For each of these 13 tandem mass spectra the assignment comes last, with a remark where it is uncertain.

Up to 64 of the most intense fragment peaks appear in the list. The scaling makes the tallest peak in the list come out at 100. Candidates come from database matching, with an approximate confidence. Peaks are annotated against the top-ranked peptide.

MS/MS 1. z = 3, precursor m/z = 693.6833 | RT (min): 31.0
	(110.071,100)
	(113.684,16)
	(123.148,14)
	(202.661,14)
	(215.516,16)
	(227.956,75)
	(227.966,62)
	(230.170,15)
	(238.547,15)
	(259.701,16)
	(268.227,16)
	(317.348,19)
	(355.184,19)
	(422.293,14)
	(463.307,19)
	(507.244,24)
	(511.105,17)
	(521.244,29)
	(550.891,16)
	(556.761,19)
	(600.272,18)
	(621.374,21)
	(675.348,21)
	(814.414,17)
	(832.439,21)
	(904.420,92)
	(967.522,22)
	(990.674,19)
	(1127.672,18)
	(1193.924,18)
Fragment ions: y2 +SK(+229.16) (463.31); y4 +GT (621.37); y8 (967.52); b5 (675.35); b7 +ND (904.42); b8 2+ +H (521.24); b9 2+ +A (556.76); b10 2+ +S (600.27); Imm-H (110.07); intact tag (230.17)
Suggested sequence: (+229.16)-ASESANDHASTSAGTSK(+229.16)
P(correct): 0.90
Share of listed intensity explained: 44%
Bonds covered: 7 of 16
Residues whose order the peaks leave open: A1-A5, N6-D7, T11-A13, G14-T15, S16-K17

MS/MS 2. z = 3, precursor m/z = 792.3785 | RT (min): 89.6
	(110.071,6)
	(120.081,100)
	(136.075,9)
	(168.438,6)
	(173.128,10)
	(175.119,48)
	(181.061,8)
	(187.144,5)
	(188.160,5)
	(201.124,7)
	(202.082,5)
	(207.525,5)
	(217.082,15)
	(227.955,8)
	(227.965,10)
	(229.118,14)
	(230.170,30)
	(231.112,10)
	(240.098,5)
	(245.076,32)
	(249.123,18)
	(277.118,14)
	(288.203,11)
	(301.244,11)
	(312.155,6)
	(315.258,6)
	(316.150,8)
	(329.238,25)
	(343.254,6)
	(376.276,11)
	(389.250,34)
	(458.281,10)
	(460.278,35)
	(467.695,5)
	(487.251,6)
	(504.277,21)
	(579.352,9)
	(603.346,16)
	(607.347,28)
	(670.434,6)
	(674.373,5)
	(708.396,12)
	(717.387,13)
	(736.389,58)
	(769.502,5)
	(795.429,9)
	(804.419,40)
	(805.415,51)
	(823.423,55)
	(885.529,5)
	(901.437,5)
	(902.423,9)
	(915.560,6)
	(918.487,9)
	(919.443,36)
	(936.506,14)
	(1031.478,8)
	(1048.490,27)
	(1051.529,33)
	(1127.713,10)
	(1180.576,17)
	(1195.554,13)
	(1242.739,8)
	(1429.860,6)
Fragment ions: y1 +R (175.12); y2 +L (288.20); y3 +T (389.25); y4 +D (504.28); y5 +V (603.35); y6 +N (717.39); y7 +S (804.42); y8 +D (919.44); y9 +E (1048.49); y10 +F (1195.55); b1 +(+229.16)-V (329.24); b2 +M (460.28); b3 +F (607.35); b4 +E (736.39); b5 +S (823.42); b6 +I (936.51); b7 +D (1051.53); b8 +E (1180.58); y4-NH3 (487.25); y8-H2O (901.44); y8-NH3 (902.42); b5-H2O (805.42); b6-H2O (918.49); a1 (301.24); a3 (579.35); a4 (708.40); a5 (795.43); int SI-CO (173.13); int SI (201.12); int SN (202.08); int ES (217.08); int ID (229.12); int DE (245.08); int FE-CO (249.12); int FE (277.12); int SID (316.15); Imm-F (120.08); intact tag (230.17)
Suggested sequence: (+229.16)-VMFESIDEFEDSNVDTLR
P(correct): 0.99
Share of listed intensity explained: 83%
Bonds covered: 17 of 17
Residues whose order the peaks leave open: none

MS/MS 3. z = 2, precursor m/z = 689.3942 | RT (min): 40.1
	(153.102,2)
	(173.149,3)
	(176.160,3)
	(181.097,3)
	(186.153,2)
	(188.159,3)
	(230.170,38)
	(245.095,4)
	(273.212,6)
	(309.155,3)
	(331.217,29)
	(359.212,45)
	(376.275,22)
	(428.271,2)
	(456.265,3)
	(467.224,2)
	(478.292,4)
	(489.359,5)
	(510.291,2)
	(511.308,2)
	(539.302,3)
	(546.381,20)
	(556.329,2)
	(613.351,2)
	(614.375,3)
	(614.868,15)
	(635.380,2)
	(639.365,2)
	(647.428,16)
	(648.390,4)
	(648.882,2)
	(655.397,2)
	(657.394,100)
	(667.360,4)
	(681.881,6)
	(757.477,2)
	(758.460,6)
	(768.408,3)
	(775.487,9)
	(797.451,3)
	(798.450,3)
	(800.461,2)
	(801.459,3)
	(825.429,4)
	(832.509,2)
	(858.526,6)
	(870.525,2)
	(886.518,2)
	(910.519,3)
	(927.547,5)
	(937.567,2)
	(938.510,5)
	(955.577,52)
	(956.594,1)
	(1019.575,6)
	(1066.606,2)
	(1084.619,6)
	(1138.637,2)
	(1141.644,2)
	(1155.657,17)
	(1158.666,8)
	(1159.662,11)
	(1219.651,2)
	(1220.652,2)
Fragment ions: y1 +K(+229.16) (376.28); y2 +I (489.36); y3 +G (546.38); y4 +T (647.43); y5 +Q (775.49); y7 +PM(+15.99) (1019.58); y7 2+ (510.29); b1 +(+229.16)-E (359.21); b2 +P (456.27); y5-H2O (757.48); y5-NH3 (758.46); y6-CH4SO (858.53); y7-CH4SO (955.58); y7-CH4SO 2+ (478.29); b3-CH4SO (539.30); b4-CH4SO (667.36); b5-CH4SO (768.41); b6-CH4SO (825.43); b7-CH4SO (938.51); a1 (331.22); a2 (428.27); precursor-CH4SO 2+ (657.39); intact tag (230.17)
Suggested sequence: (+229.16)-EPM(+15.99)QTGIK(+229.16)
P(correct): 0.99
Share of listed intensity explained: 72%
Bonds covered: 7 of 7
Residues whose order the peaks leave open: none

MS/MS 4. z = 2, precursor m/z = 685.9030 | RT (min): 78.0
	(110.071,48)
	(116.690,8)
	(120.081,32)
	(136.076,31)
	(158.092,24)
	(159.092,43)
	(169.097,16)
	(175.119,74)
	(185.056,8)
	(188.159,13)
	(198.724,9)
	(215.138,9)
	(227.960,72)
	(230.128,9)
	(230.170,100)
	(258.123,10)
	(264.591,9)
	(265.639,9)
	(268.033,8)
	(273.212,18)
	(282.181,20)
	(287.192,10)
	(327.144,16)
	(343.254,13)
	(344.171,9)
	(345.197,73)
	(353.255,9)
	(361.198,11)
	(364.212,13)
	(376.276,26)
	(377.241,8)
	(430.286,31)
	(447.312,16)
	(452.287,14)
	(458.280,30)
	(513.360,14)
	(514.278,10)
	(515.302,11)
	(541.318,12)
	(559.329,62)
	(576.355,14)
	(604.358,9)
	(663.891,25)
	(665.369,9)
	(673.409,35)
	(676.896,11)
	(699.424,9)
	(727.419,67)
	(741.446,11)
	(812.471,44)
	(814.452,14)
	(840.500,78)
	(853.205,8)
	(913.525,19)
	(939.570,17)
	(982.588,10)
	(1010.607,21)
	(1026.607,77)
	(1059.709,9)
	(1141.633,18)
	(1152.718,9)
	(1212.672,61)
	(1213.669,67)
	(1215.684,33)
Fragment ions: y1 +R (175.12); y2 +W (361.20); y7 (812.47); y8 +T (913.53); y9 +L (1026.61); b1 +(+229.16)-D (345.20); b2 +L (458.28); b3 +T (559.33); b5 +PA (727.42); b6 +L (840.50); b7 +V (939.57); b8 +A (1010.61); y1-NH3 (158.09); y2-NH3 (344.17); y4-NH3 (514.28); b3-H2O (541.32); a2 (430.29); a5 (699.42); precursor-H2O 2+ (676.90); int PA (169.10); int LT (215.14); int AW-CO (230.13); int AW (258.12); int PAL (282.18); int PALVA (452.29); Imm-W (159.09); intact tag (230.17)
Suggested sequence: (+229.16)-DLTPALVAWR
P(correct): 0.99
Share of listed intensity explained: 55%
Bonds covered: 8 of 9
Residues whose order the peaks leave open: P4-A5

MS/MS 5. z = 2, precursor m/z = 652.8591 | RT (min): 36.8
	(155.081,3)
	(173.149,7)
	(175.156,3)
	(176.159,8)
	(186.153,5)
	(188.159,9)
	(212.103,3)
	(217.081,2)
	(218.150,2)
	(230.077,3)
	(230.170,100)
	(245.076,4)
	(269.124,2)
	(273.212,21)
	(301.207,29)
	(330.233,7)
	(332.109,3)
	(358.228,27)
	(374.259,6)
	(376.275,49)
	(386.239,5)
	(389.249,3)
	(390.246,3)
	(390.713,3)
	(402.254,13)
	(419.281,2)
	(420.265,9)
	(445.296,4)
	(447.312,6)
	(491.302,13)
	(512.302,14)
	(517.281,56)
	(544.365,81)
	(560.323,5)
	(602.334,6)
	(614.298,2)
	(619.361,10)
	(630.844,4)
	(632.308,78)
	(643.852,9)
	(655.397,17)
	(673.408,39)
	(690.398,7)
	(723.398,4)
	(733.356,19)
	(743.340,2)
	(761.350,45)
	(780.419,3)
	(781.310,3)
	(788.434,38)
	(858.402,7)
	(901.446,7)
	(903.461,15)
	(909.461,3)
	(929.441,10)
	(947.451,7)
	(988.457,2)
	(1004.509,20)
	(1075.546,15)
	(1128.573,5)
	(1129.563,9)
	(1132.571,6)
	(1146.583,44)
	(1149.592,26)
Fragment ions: y1 +K(+229.16) (376.28); y2 +A (447.31); y3 +P (544.37); y4 +E (673.41); y5 +D (788.43); y6 +D (903.46); y7 +T (1004.51); b1 +(+229.16)-A (301.21); b2 +T (402.25); b3 +D (517.28); b4 +D (632.31); b5 +E (761.35); b6 +P (858.40); b7 +A (929.44); y4-H2O (655.40); b4-H2O (614.30); b5-H2O (743.34); a1 (273.21); a2 (374.26); a5 (733.36); a7 (901.45); precursor-H2O 2+ (643.85); int TD (217.08); int DE (245.08); int TDD (332.11); intact tag (230.17)
Suggested sequence: (+229.16)-ATDDEPAK(+229.16)
P(correct): 0.99
Share of listed intensity explained: 70%
Bonds covered: 7 of 7
Residues whose order the peaks leave open: none

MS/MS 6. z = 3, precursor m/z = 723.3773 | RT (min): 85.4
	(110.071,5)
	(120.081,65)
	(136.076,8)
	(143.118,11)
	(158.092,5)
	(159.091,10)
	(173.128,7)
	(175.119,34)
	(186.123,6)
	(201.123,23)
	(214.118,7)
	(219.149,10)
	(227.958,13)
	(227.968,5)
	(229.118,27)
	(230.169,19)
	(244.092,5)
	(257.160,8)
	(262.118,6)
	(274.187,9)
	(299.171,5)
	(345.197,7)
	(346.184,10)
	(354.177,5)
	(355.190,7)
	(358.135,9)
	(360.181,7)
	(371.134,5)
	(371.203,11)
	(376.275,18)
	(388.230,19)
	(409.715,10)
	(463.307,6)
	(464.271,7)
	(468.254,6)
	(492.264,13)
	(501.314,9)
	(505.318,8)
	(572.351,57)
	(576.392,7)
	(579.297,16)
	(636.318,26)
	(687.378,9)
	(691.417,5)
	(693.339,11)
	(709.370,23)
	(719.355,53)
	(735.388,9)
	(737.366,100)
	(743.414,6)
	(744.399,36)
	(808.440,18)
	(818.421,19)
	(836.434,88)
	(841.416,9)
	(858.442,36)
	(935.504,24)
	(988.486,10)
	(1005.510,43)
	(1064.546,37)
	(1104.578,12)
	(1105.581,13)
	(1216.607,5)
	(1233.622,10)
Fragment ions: y1 +R (175.12); y2 +V (274.19); y3 +N (388.23); y4 +I (501.31); y5 +A (572.35); y6 +D (687.38); y7 +G (744.40); y8 +N (858.44); y9 +F (1005.51); y10 +V (1104.58); y11 +E (1233.62); b1 +(+229.16)-D (345.20); b2 +F (492.26); b3 +S (579.30); b4 +G (636.32); b5 +T (737.37); b6 +V (836.43); b7 +V (935.50); b8 +E (1064.55); y1-NH3 (158.09); y2-NH3 (257.16); y3-NH3 (371.20); y8-NH3 (841.42); y9-NH3 (988.49); b5-H2O (719.36); b6-H2O (818.42); a2 (464.27); a5 (709.37); a6 (808.44); int TV-CO (173.13); int NV-CO (186.12); int TV (201.12); int NV (214.12); int VE (229.12); int GDA (244.09); int FN (262.12); int AIN (299.17); int NGDA (358.14); Imm-F (120.08); intact tag (230.17); y10 isotope (1105.58)
Suggested sequence: (+229.16)-DFSGTVVEVFNGDAINVR
P(correct): 0.99
Share of listed intensity explained: 84%
Bonds covered: 17 of 17
Residues whose order the peaks leave open: none

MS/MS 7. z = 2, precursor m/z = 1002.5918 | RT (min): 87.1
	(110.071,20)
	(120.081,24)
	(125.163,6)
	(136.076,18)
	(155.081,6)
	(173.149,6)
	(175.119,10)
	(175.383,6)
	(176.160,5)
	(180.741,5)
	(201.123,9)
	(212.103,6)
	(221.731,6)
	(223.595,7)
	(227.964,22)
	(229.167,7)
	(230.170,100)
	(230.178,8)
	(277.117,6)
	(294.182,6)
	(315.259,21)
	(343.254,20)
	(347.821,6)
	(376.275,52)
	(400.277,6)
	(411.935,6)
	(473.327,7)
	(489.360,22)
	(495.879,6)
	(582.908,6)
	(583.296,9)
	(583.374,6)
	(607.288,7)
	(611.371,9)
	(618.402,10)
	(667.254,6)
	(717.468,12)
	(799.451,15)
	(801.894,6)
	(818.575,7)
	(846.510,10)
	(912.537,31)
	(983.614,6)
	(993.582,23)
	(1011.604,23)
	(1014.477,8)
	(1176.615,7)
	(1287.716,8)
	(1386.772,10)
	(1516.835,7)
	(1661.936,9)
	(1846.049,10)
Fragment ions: y1 +K(+229.16) (376.28); y2 +L (489.36); y3 +E (618.40); y4 +V (717.47); y5 +E (846.51); y6 +F (993.58); y13 (1661.94); b1 +(+229.16)-I (343.25); b2 +G (400.28); b4 +PN (611.37); b6 +ST (799.45); b7 +L (912.54); b8 +V (1011.60); b10 +FE (1287.72); b11 +V (1386.77); a1 (315.26); a4 (583.37); a8 (983.61); int GP (155.08); int PN (212.10); int FE (277.12); Imm-F (120.08); intact tag (230.17)
Suggested sequence: (+229.16)-IGPNSTLVFEVELK(+229.16)
P(correct): 0.99
Share of listed intensity explained: 65%
Bonds covered: 11 of 13
Residues whose order the peaks leave open: P3-N4, S5-T6

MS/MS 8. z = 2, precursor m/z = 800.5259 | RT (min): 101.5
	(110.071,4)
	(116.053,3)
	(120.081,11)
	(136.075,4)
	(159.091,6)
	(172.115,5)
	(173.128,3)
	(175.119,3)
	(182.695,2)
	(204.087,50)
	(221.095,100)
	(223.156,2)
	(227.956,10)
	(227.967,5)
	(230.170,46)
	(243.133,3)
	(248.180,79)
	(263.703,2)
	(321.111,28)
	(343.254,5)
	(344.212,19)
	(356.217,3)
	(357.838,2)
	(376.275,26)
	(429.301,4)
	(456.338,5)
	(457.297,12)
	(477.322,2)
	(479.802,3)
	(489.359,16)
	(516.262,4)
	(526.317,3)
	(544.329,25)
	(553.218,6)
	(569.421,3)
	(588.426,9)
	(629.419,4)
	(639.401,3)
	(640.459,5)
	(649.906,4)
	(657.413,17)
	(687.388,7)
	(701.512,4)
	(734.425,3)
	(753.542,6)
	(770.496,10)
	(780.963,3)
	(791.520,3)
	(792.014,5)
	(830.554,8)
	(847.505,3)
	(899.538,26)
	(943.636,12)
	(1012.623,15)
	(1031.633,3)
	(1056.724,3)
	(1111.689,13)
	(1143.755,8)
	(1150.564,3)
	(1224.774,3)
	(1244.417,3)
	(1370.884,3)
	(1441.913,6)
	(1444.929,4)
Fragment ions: y1 +K(+229.16) (376.28); y2 +L (489.36); y3 +V (588.43); y4 +L (701.51); y5 +E (830.55); y6 +L (943.64); y7 +I (1056.72); y8 +S (1143.76); b1 +(+229.16)-N (344.21); b2 +L (457.30); b3 +S (544.33); b4 +I (657.41); b5 +L (770.50); b6 +E (899.54); b7 +L (1012.62); b8 +V (1111.69); b9 +L (1224.77); b3-H2O (526.32); b4-H2O (639.40); a2 (429.30); a4 (629.42); precursor-H2O 2+ (791.52); precursor-NH3 2+ (792.01); int ILE (356.22); intact tag (230.17)
Suggested sequence: (+229.16)-NLSILELVLK(+229.16)
P(correct): 0.99
Share of listed intensity explained: 42%
Bonds covered: 9 of 9
Residues whose order the peaks leave open: none

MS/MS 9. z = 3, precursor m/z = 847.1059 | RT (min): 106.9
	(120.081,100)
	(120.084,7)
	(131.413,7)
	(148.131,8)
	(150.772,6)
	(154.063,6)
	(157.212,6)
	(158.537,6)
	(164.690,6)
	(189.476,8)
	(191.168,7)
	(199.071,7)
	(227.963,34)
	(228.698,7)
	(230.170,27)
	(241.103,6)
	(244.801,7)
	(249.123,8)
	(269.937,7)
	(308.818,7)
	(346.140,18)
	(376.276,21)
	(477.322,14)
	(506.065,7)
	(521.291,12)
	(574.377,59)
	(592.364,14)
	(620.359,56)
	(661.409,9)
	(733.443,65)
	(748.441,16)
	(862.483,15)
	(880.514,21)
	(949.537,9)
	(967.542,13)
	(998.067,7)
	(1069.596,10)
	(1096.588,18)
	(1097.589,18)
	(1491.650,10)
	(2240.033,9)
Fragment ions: y1 +K(+229.16) (376.28); y2 +T (477.32); y3 +P (574.38); y4 +S (661.41); y5 +S (748.44); y6 +N (862.48); b3 +(+229.16)-SFG (521.29); b4 +V (620.36); b5 +L (733.44); b6 +F (880.51); b7 +S (967.54); b8 +E (1096.59); b7-H2O (949.54); a4 (592.36); int FT (249.12); Imm-F (120.08); intact tag (230.17); b8 isotope (1097.59)
Suggested sequence: (+229.16)-SFGVLFSEFTDAFNSSPTK(+229.16)
P(correct): 0.99
Share of listed intensity explained: 71%
Bonds covered: 12 of 18
Residues whose order the peaks leave open: S1-G3, F9-F13

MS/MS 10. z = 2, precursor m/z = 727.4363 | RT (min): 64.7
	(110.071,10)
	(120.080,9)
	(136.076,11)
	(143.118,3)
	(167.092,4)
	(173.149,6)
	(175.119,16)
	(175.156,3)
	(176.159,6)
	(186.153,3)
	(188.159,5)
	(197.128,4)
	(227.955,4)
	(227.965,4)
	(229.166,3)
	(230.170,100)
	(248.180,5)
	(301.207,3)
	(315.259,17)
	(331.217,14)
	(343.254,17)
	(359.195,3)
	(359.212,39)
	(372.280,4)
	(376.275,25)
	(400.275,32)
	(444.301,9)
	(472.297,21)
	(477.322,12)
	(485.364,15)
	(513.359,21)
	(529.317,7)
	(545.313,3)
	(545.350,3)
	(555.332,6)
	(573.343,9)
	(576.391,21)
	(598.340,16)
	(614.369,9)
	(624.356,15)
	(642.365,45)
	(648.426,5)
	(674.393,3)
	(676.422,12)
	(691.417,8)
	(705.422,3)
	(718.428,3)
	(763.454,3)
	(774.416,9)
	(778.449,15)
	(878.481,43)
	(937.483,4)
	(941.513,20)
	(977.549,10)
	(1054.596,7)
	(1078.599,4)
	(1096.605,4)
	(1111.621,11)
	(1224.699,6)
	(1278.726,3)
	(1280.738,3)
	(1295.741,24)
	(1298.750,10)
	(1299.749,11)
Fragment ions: y1 +K(+229.16) (376.28); y2 +T (477.32); y3 +V (576.39); y4 +D (691.42); y5 +S (778.45); y6 +Y (941.51); y7 +I (1054.60); y8 +G (1111.62); b1 +(+229.16)-L (343.25); b2 +G (400.28); b3 +I (513.36); b4 +Y (676.42); b5 +S (763.45); b6 +D (878.48); b7 +V (977.55); b8 +T (1078.60); y4-NH3 (674.39); a1 (315.26); a2 (372.28); a3 (485.36); a4 (648.43); precursor-H2O 2+ (718.43); Imm-Y (136.08); intact tag (230.17)
Suggested sequence: (+229.16)-LGIYSDVTK(+229.16)
P(correct): 0.99
Share of listed intensity explained: 53%
Bonds covered: 8 of 8
Residues whose order the peaks leave open: none

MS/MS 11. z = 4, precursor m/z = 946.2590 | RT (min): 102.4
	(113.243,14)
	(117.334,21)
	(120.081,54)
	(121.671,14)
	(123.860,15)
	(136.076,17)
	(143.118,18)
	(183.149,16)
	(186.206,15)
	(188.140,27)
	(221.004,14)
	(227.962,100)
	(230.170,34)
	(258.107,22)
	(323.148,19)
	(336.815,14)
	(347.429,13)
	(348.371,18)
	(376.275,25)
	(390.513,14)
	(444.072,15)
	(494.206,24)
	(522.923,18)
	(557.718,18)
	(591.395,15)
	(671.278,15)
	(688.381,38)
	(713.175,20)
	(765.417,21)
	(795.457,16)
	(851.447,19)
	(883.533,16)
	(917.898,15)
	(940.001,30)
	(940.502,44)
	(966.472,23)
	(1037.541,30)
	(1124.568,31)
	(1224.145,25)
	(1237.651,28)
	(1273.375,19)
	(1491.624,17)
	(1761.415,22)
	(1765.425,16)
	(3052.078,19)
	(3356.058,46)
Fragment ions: y9 (1037.54); y10 +S (1124.57); y11 +L (1237.65); b5 (688.38); b6 +Y (851.45); b7 +D (966.47); b13 2+ (940.00); Imm-F (120.08); Imm-Y (136.08); intact tag (230.17); b13 2+ isotope (940.50)
Suggested sequence: (+229.16)-ISSGNYDQEQLGK(+229.16)PIIDEVLSAGDVLYFPR
P(correct): 0.60

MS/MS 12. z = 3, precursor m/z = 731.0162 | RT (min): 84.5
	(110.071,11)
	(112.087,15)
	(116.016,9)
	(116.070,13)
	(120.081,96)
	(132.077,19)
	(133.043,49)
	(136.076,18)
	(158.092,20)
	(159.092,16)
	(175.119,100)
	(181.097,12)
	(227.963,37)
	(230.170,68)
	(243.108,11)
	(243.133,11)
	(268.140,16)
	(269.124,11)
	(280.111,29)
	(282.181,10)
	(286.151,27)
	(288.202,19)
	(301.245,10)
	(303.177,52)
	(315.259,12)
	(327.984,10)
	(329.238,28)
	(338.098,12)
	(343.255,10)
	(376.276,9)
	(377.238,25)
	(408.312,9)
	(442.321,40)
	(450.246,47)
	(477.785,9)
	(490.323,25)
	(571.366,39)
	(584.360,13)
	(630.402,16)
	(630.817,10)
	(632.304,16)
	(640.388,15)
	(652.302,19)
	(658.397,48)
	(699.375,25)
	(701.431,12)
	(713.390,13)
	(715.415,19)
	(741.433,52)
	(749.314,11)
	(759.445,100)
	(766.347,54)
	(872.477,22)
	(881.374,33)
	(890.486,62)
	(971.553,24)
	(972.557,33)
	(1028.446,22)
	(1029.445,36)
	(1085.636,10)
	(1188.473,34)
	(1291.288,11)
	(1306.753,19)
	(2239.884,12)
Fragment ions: y1 +R (175.12); y2 +Q (303.18); y3 +F (450.25); y5 +SD (652.30); y6 +N (766.35); y7 +D (881.37); y8 +F (1028.45); y9 +C(+57.02) (1188.47); b1 +(+229.16)-V (329.24); b2 +L (442.32); b3 +E (571.37); b4 +S (658.40); b5 +T (759.45); b6 +M (890.49); y1-NH3 (158.09); y2-NH3 (286.15); y6-NH3 (749.31); b4-H2O (640.39); b5-H2O (741.43); b6-H2O (872.48); a1 (301.25); a4 (630.40); int LE (243.13); Imm-R-NH3 (112.09); Imm-F (120.08); Imm-C(cam) (133.04); intact tag (230.17)
Suggested sequence: (+229.16)-VLESTMIC(+57.02)FDNSDFQR
P(correct): 0.99
Share of listed intensity explained: 64%
Bonds covered: 14 of 15
Residues whose order the peaks leave open: S12-D13

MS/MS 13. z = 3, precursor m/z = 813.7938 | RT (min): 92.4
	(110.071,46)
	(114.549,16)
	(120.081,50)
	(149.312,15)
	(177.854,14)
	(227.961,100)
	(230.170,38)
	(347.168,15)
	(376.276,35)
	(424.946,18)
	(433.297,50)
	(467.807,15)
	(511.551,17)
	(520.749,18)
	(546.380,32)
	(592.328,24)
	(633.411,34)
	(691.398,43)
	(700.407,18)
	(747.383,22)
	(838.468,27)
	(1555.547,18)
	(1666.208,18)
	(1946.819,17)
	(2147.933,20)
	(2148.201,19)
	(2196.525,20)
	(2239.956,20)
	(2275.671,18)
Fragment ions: y1 +K(+229.16) (376.28); y2 +G (433.30); y3 +L (546.38); y4 +S (633.41); b3 +(+229.16)-NTF (592.33); b4 +V (691.40); b5 +F (838.47); Imm-F (120.08); intact tag (230.17)
Suggested sequence: (+229.16)-NTFVFNQIGNEVTISLGK(+229.16)
P(correct): 0.90
Share of listed intensity explained: 42%
Bonds covered: 7 of 17
Residues whose order the peaks leave open: N1-F3, N6-I14

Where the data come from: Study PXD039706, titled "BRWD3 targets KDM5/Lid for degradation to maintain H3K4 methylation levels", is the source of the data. The sample was taken from Drosophila melanogaster. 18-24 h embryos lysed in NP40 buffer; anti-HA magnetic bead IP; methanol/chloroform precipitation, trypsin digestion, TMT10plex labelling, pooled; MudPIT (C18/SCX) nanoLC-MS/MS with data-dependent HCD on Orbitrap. Recorded for this sample: material: embryos; time: 18-24 h after egg laying; extract: anti-HA immunoprecipitation; mixed conditions: BRWD3-HA IP and Oregon-R control IP, 3 replicates each. Enzymatic digestion was performed using trypsin. Fragmentation by HCD; spectra measured on Orbitrap Fusion.